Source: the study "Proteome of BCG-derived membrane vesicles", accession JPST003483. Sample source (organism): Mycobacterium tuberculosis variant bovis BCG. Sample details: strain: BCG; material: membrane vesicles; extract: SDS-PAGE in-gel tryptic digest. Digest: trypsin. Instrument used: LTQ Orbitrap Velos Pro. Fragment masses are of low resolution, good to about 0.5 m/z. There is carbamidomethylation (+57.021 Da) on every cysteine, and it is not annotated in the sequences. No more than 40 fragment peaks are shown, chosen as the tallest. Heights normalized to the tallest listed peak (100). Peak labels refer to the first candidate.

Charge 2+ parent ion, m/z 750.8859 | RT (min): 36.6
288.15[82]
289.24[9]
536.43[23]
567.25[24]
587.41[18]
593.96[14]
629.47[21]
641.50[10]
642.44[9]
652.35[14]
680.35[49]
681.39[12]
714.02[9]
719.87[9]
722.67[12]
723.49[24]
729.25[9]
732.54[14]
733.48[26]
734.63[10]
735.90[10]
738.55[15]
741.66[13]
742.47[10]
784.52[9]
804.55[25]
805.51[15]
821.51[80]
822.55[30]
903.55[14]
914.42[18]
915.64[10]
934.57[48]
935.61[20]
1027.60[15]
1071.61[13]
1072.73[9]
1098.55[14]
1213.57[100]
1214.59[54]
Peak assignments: 288.15 is y2 | 536.43 is y9++ | 567.25 is b5 | 587.41 is y5 | 593.96 is y10++ | 629.47 is y11++ | 652.35 is a6 | 680.35 is b6 | 681.39 is b6 isotope | 722.67 is y12++ | 733.48 is y6-NH3 or b7-H2O | 821.51 is y7 | 822.55 is y7 isotope | 914.42 is b8 | 934.57 is y8 | 935.61 is y8 isotope | 1027.60 is b9 | 1071.61 is y9 | 1072.73 is y9 isotope | 1098.55 is b10 | 1213.57 is b11 | 1214.59 is b11 isotope
Interpretation: GWADHLAYLADIR
How sure: confident
PTMs: none
Formula: C69H101N19O19
Monoisotopic mass: 1499.7521 Da
Explained intensity: 75%
Precursor neutral mass: 1499.757 Da